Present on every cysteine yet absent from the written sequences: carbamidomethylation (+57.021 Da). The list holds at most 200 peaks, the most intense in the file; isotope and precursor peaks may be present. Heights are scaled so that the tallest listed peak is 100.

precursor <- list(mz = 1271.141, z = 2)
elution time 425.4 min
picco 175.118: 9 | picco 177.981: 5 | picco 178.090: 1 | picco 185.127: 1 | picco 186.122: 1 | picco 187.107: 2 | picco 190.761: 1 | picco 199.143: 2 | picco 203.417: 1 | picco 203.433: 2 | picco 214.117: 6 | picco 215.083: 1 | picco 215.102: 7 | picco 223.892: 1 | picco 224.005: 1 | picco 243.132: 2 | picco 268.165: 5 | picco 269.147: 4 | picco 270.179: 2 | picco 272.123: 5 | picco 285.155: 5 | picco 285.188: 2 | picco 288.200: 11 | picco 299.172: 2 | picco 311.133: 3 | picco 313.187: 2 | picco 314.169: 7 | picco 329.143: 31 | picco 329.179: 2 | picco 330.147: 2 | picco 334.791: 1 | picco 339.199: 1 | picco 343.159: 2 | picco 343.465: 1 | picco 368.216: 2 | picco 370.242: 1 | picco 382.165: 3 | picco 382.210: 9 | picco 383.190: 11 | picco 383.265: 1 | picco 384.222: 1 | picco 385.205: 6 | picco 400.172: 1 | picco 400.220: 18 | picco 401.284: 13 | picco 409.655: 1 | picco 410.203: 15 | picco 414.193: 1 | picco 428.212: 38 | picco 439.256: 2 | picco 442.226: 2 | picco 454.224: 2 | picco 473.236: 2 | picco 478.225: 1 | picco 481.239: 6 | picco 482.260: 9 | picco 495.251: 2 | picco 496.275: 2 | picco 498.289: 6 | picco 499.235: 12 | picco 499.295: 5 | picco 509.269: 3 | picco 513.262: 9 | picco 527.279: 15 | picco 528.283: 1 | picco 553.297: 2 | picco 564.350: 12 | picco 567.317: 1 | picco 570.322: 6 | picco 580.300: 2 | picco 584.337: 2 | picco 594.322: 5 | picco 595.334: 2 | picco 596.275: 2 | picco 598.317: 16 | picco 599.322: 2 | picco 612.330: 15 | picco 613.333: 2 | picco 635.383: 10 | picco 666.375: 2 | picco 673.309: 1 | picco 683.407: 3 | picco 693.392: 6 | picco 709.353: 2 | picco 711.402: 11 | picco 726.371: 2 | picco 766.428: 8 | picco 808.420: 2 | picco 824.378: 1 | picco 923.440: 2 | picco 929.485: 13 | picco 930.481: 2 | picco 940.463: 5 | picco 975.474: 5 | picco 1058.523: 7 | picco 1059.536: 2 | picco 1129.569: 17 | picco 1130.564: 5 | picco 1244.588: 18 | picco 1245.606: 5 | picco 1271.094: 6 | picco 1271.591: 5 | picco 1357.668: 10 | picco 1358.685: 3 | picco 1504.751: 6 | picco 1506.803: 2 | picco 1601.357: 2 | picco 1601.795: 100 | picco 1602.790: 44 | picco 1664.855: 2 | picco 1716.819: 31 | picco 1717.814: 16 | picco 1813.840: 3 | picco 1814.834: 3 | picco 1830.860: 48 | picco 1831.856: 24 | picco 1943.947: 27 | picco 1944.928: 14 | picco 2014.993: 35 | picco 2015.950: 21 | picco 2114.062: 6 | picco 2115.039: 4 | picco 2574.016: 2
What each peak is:
mz,ion
175.118,y1
288.200,y2
401.284,y3
564.350,y4
635.383,y5
766.428,y6
929.485,y7
1058.523,y8
1129.569,y9
1244.588,y10
1357.668,y11
1504.751,y12
1601.795,y13
1716.819,y14
1830.860,y15
1943.947,y16
2014.993,y17
2114.062,y18
214.117,b3
329.143,b4
428.212,b5
527.279,b6
598.317,b7
711.402,b8
940.463,b10
1813.840,y15-NH3
311.133,b4-H2O
410.203,b5-H2O
509.269,b6-H2O
580.300,b7-H2O
693.392,b8-H2O
808.420,b9-NH3
923.440,b10-NH3
186.122,a3
400.220,a5
570.322,a7
683.407,a8
185.127,int AL
187.107,int VD-CO
199.143,int VV
215.102,int VD
270.179,int VVA
272.123,int GVD
299.172,int ALN
314.169,int VDV
343.159,int LND
383.265,int VVAL
385.205,int DVVA
414.193,int ALND
473.236,int DPFL
330.147,b4 iso1
528.283,b6 iso1
599.322,b7 iso1
930.481,y7 iso1
1059.536,y8 iso1
1130.564,y9 iso1
1602.790,y13 iso1
1717.814,y14 iso1
1814.834,y15-NH3 iso1
1831.856,y15 iso1
Putative IDs:
#1 GGVDVVALNDPFLDAEYMAYLLR (prob. 99%)
Modified residues: none
Elemental formula: C116H177N27O35S
Theoretical neutral mass: 2540.2621 Da
Share of listed intensity explained: 75%
Bond coverage: 20 of 22
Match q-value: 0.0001

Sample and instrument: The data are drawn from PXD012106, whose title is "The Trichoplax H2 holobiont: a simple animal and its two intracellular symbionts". Taxonomy: Trichoplax sp. H2. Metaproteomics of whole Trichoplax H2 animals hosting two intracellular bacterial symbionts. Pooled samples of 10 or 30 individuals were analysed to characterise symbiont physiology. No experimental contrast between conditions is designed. Peptides were generated by digestion with trypsin. Fragmentation: HCD; instrument: Q Exactive.